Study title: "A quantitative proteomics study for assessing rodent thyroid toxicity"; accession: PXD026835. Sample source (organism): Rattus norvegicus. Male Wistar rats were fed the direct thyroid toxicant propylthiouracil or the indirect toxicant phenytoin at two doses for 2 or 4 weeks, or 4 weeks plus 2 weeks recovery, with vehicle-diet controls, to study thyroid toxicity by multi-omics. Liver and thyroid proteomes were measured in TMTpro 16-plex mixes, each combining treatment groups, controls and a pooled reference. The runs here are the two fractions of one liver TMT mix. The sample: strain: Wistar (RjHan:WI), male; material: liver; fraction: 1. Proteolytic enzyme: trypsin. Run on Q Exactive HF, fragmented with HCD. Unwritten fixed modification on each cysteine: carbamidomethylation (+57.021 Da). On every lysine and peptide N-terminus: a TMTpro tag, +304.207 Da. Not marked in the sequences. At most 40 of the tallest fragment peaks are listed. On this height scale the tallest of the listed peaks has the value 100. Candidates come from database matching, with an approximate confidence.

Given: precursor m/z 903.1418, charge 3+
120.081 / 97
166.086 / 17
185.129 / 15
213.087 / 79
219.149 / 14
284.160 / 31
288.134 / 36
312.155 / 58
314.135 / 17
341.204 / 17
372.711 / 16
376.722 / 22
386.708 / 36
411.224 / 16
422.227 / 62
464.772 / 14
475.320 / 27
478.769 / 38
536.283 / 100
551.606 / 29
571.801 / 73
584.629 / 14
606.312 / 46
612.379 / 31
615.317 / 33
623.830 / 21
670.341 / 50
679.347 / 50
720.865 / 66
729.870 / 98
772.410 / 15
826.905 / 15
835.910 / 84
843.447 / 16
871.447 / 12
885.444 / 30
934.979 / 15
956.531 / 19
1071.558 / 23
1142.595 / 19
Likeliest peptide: GIHCAIDASQTPDVVFASILAAF (0.99)
Mods: only the fixed ones | Mass error: +0.9 ppm | Share of listed intensity explained: 85% | Cleavages seen: 14 of 22 | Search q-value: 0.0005 | Protein: Adenylate kinase 2, mitochondrial (Ak2, P29410) | Termini: one end was not made by the enzyme | Stretches of unproven order: G1-I2, P12-D13, F16-A22
Assigned peaks:
mz,ion
120.08,imm(F)
166.09,y1
185.13,internal AI
213.09,internal PD
312.16,internal PDV
314.14,internal TPD
386.71,b4²⁺
411.22,internal PDVV
422.23,b5²⁺
475.32,b2
478.77,b6²⁺
536.28,b7²⁺
571.80,b8²⁺
606.31,b9-H2O²⁺
612.38,b3
615.32,b9²⁺
670.34,b10-H2O²⁺
679.35,b10²⁺
720.87,b11-H2O²⁺
729.87,b11²⁺
772.41,b4
826.91,b13-H2O²⁺
835.91,b13²⁺
843.45,b5
885.44,b14²⁺
934.98,b15²⁺
956.53,b6
1071.56,b7
1142.60,b8